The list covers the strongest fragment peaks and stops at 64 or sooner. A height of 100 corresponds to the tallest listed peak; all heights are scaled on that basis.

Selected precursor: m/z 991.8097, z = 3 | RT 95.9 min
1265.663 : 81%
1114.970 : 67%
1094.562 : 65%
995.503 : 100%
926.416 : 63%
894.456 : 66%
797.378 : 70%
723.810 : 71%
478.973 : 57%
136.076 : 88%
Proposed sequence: M[Oxidation]PDGPVALEESYSAVM[Oxidation]GIVTEVEQYVK
Match confidence: 60%
Fragment ions: [(136.076, "Y immonium"), (797.378, "b8"), (894.456, "y7"), (926.416, "b9"), (995.503, "y8"), (1094.562, "y9")]

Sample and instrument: The biological material was derived from Mus musculus. Sample details: material: brain lysate; extract: RNA pulldown eluate (biotin elution). Cleaved with trypsin. Run on Q Exactive HF.